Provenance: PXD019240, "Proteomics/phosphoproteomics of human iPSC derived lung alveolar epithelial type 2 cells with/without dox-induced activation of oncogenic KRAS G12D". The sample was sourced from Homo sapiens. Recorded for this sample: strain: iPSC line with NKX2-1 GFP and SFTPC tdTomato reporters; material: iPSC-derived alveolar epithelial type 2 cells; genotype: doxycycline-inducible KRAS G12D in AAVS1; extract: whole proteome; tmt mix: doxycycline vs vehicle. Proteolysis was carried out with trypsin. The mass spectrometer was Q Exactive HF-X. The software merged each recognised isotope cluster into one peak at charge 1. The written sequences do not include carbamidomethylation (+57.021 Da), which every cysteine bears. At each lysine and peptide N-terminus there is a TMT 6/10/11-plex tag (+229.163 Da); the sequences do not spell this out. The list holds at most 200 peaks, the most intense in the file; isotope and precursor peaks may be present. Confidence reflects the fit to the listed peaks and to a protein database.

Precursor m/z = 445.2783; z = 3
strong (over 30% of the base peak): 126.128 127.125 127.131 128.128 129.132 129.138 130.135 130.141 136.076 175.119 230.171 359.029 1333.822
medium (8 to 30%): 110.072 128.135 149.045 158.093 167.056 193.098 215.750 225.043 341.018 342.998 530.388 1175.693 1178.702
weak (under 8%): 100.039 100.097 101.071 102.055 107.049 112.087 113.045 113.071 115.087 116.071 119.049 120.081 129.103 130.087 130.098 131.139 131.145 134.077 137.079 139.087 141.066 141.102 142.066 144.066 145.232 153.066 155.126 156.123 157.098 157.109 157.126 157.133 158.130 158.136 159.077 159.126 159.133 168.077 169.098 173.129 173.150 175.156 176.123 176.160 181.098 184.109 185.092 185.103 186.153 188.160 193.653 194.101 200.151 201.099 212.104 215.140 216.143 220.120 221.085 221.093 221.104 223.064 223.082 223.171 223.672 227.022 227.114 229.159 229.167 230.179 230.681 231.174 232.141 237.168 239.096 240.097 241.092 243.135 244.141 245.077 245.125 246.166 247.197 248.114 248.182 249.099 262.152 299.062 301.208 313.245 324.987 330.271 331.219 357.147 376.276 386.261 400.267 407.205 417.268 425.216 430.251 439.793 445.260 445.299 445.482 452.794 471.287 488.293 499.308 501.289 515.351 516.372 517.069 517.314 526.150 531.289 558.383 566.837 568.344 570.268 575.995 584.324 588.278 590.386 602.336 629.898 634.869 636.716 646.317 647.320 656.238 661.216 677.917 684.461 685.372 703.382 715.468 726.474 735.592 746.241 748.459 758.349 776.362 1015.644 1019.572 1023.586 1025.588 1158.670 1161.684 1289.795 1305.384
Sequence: AEATTVKR
Estimated confidence: highly likely
Modified residues: only the fixed ones
Precursor error: -0.0 ppm
Intensity explained: 50%
Backbone bonds with an ion: 6 of 7
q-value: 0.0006
Source protein: HMG domain-containing protein 4 (HMGXB4, Q9UGU5)
Location: 470-477
Taxon: Homo sapiens
Peak annotations: y1+ (175.119); y6++ (452.794); y7++ (517.314); b1+ (301.208); b2+ (430.251); b3+ (501.289); b4+ (602.336); b5+ (703.382); y1-H2O+ (157.109); y1-NH3+ (158.093); y2-NH3+ (515.351); y4-NH3+ (715.468); b4-H2O+ (584.324); b5-H2O+ (685.372); prec+ (1333.822); immonium E (102.055); immonium R-NH3 (112.087); whole tag (230.171); tag reporter (126.128); tag reporter (127.125); tag reporter (127.131); tag reporter (128.128); tag reporter (128.135); tag reporter (129.132); tag reporter (129.138); tag reporter (130.135); tag reporter (130.141); tag reporter (131.139); tag reporter (131.145); y1+ 13C (176.123); whole tag 13C (231.174)